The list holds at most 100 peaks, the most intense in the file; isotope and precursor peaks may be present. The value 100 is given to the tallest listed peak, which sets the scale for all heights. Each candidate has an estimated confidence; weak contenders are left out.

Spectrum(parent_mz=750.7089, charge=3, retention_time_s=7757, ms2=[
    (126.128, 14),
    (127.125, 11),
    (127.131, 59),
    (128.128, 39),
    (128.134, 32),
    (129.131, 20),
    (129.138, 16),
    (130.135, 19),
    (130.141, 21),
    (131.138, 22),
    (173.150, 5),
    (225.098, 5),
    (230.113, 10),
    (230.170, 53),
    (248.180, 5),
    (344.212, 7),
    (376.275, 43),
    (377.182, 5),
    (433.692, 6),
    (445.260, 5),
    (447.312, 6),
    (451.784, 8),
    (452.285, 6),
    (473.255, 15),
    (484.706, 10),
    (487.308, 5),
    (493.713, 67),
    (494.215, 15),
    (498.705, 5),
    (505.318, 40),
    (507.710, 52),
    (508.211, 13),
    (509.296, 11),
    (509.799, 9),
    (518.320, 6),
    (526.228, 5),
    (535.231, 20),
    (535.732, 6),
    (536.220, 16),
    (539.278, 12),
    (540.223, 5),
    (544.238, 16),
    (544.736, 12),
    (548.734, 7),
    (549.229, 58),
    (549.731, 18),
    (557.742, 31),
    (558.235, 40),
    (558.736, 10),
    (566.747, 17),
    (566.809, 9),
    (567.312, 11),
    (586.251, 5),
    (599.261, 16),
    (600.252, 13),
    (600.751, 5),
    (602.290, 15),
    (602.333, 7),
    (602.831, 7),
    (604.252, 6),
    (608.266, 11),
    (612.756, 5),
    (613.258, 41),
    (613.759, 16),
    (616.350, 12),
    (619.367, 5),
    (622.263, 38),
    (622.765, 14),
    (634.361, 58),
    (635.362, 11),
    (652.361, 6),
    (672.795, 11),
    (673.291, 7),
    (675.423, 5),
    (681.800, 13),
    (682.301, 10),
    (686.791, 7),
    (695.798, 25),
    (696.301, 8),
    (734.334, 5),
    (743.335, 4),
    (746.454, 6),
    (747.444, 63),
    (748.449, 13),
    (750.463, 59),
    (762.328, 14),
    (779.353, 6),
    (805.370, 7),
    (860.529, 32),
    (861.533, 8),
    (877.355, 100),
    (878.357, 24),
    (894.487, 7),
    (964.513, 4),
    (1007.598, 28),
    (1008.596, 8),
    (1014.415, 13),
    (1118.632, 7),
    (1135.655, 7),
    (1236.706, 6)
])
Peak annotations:
y1 +K[TMT6plex]	376.275
y2 +E	505.318
y3 +E	634.361
y4 +I	747.444
y5 +L	860.529
y6 +F	1007.598
y7 +Q	1135.655
y8 +T	1236.706
b1 +[TMT6plex]-N	344.212
b2 +E	473.255
b4 +EC[Carbamidomethyl]	762.328
b5 +D	877.355
b6 +H	1014.415
b6++	507.710
b7++ +T	558.235
b8++ +Q	622.263
b9++ +F	695.798
y2-H2O	487.308
y3-H2O	616.350
y7-NH3	1118.632
b6-H2O++	498.705
b7-H2O++	549.229
b8-H2O++	613.258
b9-H2O++	686.791
b10-H2O++	743.335
a2	445.260
a4	734.334
internal TQ	230.113
internal TQF	377.182
intact tag	230.170
tag reporter	126.128
tag reporter	127.125
tag reporter	127.131
tag reporter	128.128
tag reporter	128.134
tag reporter	129.131
tag reporter	129.138
tag reporter	130.135
tag reporter	130.141
tag reporter	131.138
b6++ M+1	508.211
b7-H2O++ M+1	549.731
b7++ M+1	558.736
b8-H2O++ M+1	613.759
b8++ M+1	622.765
y3 M+1	635.362
b9++ M+1	696.301
y4 M+1	748.449
y5 M+1	861.533
b5 M+1	878.357
y6 M+1	1008.596
Possible peptides:
* [TMT6plex]-NEEC[Carbamidomethyl]DHTQFLIEEK[TMT6plex] (99%)
Elemental formula: C91[13C]8H154N22[15N]2O33S | Precursor mass error: +0.4 ppm | Matched intensity: 68% | Bond coverage: 12 of 13 | Organism: Homo sapiens | Stretches of unproven order: E3-C4

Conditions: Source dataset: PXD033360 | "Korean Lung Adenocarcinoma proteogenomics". Sample source (organism): Homo sapiens. Digested with trypsin. Tandem mass spectra were obtained on Q Exactive by means of HCD fragmentation.